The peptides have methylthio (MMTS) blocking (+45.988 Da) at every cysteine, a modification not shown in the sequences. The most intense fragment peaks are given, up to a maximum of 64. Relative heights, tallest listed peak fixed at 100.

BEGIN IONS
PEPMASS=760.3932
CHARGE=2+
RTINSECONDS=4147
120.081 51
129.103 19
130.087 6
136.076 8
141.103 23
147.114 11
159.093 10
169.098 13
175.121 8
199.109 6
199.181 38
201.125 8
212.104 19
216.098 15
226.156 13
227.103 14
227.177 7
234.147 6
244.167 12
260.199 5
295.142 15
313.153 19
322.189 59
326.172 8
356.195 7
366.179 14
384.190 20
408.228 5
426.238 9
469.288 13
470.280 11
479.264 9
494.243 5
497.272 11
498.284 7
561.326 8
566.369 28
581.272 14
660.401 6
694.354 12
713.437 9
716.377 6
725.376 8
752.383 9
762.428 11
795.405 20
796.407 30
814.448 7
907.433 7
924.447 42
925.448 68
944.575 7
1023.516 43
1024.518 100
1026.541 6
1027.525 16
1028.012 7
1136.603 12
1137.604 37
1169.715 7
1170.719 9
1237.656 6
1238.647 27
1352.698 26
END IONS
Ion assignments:
y1 +R 175.121
y2 +F 322.189
y4 +GD 494.243
y5 +S 581.272
y6 +L 694.354
y7 +T 795.405
y8 +E 924.447
y9 +V 1023.516
y10 +L 1136.603
y11 +T 1237.656
b2 +AP 169.098
b4 +NT 384.190
b5 +L 497.272
b10 1026.541
b4-H2O 366.179
b5-H2O 479.264
a2 141.103
a4 356.195
internal PNT-H2O 295.142
internal PNT 313.153
internal PNTL 426.238
immonium F 120.081
Possible sequences: {"APNTLVETLSGDFR": "high"}
Theoretical neutral mass: 1518.7678 Da | Error: +2.6 ppm | Explained intensity: 38% | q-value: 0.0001 | Protein's organism: Saccharomyces cerevisiae | Neutral mass: 1518.772 Da | Stretches of unproven order: A1-P2, G11-D12

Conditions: Species: Saccharomyces cerevisiae. The sample: material: mitochondria; method: Orbitrap Exploris 480, DDA positive mode. Protease for the digest: trypsin.